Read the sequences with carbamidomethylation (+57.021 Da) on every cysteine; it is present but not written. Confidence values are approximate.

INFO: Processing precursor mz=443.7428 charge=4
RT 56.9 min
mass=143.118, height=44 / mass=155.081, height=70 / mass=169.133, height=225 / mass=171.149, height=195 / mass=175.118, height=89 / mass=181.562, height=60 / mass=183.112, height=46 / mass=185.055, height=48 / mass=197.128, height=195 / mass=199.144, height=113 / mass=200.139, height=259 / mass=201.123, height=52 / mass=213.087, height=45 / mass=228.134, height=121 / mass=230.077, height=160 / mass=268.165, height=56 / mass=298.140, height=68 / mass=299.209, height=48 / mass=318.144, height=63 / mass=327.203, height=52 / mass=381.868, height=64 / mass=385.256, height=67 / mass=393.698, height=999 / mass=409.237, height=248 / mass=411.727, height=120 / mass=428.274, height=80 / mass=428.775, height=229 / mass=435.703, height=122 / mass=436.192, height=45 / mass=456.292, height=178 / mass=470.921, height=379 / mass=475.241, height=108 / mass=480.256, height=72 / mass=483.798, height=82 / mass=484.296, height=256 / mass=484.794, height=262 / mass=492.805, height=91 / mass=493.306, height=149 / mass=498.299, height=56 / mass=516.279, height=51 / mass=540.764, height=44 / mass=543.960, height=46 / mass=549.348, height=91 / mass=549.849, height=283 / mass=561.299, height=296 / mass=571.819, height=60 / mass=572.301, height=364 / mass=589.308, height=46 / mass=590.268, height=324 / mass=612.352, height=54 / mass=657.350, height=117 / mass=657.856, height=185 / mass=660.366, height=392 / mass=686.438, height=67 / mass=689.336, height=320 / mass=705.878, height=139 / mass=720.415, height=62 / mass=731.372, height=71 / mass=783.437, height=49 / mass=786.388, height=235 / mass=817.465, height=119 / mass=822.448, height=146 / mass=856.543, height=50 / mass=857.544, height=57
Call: VVYPGLPSHPQHELAK
Conf.: 0.90
Lower-ranked matches: none found
Calculated mass: 1770.9417 Da
Bond coverage: 7 of 15
From protein: Cystathionine gamma-lyase (Cth, Q8VCN5)
Protein positions: 288-303
Organism: Mus musculus
Measured neutral mass: 1770.942 Da
Order taken from the database: P7-S8, P10-K16
Peak labels:
a2	171.149
b2	199.144
y2-H2O	200.139
y2-NH3	201.123
y10+++	381.868
y7++	411.727
y13+++	470.921
y8++	480.256
b5	516.279
y10++	572.301
y12++	657.350
y12++ isotope	657.856
y13++	705.878
y7	822.448
Probably mixed in: VPVDWNR, 2+, precursor 443.23. Ions: y1 175.118, b2 197.128, y3 475.241, y4 590.268, y5 689.336, y6 786.388

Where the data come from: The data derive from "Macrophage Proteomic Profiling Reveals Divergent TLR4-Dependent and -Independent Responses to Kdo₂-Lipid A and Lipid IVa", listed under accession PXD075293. Taxonomy: Mus musculus. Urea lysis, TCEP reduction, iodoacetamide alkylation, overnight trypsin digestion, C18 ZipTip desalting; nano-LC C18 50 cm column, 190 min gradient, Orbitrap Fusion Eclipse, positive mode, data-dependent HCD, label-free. Proteolysis was carried out with trypsin. Fragmented using HCD.